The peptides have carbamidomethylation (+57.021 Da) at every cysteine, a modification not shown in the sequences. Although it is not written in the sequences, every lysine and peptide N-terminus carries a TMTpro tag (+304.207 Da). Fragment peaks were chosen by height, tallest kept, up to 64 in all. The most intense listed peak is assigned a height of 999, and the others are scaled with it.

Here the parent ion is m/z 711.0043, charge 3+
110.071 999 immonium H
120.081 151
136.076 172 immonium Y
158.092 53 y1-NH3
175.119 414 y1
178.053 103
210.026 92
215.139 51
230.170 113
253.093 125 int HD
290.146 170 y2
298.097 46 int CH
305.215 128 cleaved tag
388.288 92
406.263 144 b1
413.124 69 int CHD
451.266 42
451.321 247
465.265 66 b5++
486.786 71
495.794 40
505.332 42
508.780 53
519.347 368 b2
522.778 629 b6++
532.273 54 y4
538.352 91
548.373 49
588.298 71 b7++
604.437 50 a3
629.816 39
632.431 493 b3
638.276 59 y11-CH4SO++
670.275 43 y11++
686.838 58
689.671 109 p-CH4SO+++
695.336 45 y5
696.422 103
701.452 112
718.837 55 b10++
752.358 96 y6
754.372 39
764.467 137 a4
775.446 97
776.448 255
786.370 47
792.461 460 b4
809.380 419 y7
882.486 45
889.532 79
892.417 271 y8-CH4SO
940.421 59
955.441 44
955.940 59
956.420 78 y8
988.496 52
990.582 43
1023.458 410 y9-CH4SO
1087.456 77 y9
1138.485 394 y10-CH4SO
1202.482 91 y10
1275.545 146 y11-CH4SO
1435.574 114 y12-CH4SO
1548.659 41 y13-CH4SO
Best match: TLLCHDMM[Oxidation]GGYLEDR [fair]; TLLCHDM[Oxidation]MGGYLEDR [speculative]
These differ only in where the modification sits.
Protein match: Cytosolic endo-beta-N-acetylglucosaminidase (Engase, Q8BX80) | Residues: 117-131 | Precursor neutral mass: 2129.991 Da
Likely also present: VTVGDITCTGEGTSK (3+), giving y1 451.321, b2 505.332, y2 538.352, y4 696.422, b5 776.448, y6 882.486, b6 889.532, b7 990.582

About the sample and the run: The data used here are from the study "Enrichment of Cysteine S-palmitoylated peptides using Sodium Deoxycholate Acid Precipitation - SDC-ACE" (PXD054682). The study covers Acyrthosiphon pisum and Mus musculus. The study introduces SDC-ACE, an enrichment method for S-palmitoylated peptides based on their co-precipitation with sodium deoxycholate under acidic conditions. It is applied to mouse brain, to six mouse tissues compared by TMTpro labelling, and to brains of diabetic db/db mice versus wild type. Conditions of this sample: material: tissue membrane protein fraction (pooled TMT mix of six tissues); tmt channels: kidney, heart, brain, liver, brown adipose tissue, white adipose tissue (2 replicates each), tissue mixture; extract: SDC-ACE enriched de-palmitoylated peptides; method: TMTpro labelling, high pH RP fractionation, Orbitrap Exploris 480, HCD; fraction: high pH fraction 05. The sample was digested using trypsin. Which fragmentation method? HCD.